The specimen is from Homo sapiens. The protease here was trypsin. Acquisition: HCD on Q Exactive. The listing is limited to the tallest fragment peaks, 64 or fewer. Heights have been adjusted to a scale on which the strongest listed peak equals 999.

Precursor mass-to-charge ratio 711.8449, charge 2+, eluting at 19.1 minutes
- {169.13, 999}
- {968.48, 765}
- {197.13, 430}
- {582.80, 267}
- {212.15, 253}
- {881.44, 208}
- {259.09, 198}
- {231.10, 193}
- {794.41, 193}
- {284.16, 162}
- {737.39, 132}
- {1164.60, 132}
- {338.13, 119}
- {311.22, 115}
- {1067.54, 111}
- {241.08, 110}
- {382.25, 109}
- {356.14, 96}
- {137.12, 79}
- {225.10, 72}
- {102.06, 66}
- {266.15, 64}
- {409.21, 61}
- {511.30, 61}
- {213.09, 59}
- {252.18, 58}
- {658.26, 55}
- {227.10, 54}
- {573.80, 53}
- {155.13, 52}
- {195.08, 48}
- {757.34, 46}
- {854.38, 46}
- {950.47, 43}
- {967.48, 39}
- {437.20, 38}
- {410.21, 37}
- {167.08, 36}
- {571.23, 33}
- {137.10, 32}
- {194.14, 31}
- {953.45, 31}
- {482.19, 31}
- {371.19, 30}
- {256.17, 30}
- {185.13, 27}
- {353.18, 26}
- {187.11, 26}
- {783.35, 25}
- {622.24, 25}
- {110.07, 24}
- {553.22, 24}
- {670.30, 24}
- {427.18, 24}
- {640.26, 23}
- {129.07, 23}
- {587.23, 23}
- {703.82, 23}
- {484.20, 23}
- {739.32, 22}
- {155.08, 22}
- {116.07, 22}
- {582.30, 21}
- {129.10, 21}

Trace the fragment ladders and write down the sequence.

Precursor (2+) at m/z 711.8449: neutral mass 1421.675 Da.

The y series is read from the C-terminus and starts from water plus a proton (19.018):
y1 155.13: +136.11 = K(+8.01)
y2 212.15: +57.02 = G
y3 311.22: +99.07 = V
y4 382.25: +71.03 = A
y5 511.30: +129.05 = E
y7 737.39: +226.09 = a gap that could be E + P
y8 794.41: +57.02 = G
y9 881.44: +87.03 = S
y10 968.48: +87.04 = S
y11 1067.54: +99.06 = V
y12 1164.60: +97.06 = P
Beyond the last y ion, up to the whole peptide (MH+): 258.08 = a gap consistent with E + E

The b series goes from the N-terminus, and its starting value is a proton (1.007):
b2 259.09: +258.08 = a gap consistent with E + E
b3 356.14: +97.05 = P
b 783.35: +427.21 = an unresolved gap

The complement of y 737.39 lies 97.05 from b 783.35: P
The complement of y 511.30 lies 129.04 from b 783.35: E

Putting the steps together: <258.08>PVSSGPEEAVGK(+8). This is not a full sequence.

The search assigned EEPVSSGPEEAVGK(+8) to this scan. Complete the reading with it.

Gap 258.08 -> EE (258.085)
Peptide mass: 1421.677 Da (calculated).

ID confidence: 99%
Annotation: 155.13 is y1 +K(+8), 212.15 is y2 +G, 311.22 is y3 +V, 382.25 is y4 +A, 511.30 is y5 +E, 737.39 is y7 +PE, 794.41 is y8 +G, 881.44 is y9 +S, 968.48 is y10 +S, 1067.54 is y11 +V, 1164.60 is y12 +P, 582.80 is y12++, 259.09 is b2 +EE, 356.14 is b3 +P, 783.35 is b8, 137.12 is y1-H2O, 194.14 is y2-H2O, 950.47 is y10-H2O, 573.80 is y12-H2O++, 241.08 is b2-H2O, 338.13 is b3-H2O, 437.20 is b4-H2O, 102.06 is a1, 231.10 is a2, 155.08 is GP internal, 169.13 is PV-CO internal, 187.11 is VS internal, 197.13 is PV internal, 227.10 is EP internal, 266.15 is PVS-H2O internal, 284.16 is PVS internal, 371.19 is PVSS internal, 427.18 is PEEA internal